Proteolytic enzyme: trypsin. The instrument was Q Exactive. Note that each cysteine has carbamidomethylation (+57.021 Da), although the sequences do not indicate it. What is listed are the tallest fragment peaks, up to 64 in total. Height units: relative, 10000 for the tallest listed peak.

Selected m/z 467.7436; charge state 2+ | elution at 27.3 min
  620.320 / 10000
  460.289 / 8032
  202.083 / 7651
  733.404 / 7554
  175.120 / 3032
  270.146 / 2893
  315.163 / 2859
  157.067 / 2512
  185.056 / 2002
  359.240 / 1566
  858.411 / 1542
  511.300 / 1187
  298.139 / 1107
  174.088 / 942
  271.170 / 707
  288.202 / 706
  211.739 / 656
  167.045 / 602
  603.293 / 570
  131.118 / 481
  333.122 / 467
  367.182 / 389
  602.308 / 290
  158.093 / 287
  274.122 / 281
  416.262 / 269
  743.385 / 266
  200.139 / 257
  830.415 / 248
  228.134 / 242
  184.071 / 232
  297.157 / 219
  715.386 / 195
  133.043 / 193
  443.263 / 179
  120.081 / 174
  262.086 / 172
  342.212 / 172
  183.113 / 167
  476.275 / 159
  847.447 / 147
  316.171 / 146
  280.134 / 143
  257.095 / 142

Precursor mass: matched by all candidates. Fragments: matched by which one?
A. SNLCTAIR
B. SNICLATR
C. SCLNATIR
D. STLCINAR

Candidate A. Matched b and y ion counts: 9 for A, 7 for B, 4 for C and 2 for D.

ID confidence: 0.99
Peak identities: 133.043 is Imm-C(cam); 158.093 is y1-NH3; 174.088 is a2; 175.120 is y1; 184.071 is b2-H2O; 185.056 is b2-NH3; 200.139 is internal NL-CO; 202.083 is b2; 228.134 is internal NL; 262.086 is internal CT; 274.122 is internal LC; 288.202 is y2; 297.157 is b3-H2O; 298.139 is b3-NH3; 315.163 is b3; 333.122 is internal CTA; 342.212 is y3-NH3; 359.240 is y3; 443.263 is y4-NH3; 460.289 is y4; 602.308 is y5-H2O; 603.293 is y5-NH3; 620.320 is y5; 715.386 is y6-H2O; 733.404 is y6; 830.415 is y7-NH3; 847.447 is y7